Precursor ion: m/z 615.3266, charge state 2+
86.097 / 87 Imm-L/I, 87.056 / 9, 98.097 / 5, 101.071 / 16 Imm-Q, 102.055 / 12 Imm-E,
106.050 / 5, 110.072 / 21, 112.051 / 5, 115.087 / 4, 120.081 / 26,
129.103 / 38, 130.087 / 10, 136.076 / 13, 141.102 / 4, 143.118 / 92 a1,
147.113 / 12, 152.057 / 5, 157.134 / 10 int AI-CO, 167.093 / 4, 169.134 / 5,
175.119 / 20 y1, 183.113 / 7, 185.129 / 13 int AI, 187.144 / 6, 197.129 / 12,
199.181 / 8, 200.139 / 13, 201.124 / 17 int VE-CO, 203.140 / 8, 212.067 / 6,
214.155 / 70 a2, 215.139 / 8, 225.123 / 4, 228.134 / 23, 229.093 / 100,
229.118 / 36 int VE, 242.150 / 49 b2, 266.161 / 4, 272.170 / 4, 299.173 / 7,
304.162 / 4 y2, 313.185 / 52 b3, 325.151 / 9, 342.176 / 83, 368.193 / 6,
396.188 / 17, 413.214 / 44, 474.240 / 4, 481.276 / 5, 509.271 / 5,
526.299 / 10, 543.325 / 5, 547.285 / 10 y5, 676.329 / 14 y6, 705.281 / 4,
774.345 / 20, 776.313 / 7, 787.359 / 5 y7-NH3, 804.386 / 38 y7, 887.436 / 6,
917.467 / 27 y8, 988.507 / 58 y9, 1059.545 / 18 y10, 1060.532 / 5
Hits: {"(cam)-LAAIQESGVER": "80%"}
Precursor neutral mass: 1228.639 Da

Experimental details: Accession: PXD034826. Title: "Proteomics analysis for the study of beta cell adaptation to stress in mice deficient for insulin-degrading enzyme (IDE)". Sample species: Mus musculus. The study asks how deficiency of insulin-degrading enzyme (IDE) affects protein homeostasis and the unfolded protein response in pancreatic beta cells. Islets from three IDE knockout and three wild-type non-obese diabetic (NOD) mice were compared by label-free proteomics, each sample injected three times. Digestion was done with trypsin. Acquisition was done on timsTOF. Fragments with a clear isotope pattern were recalculated as singly charged ions.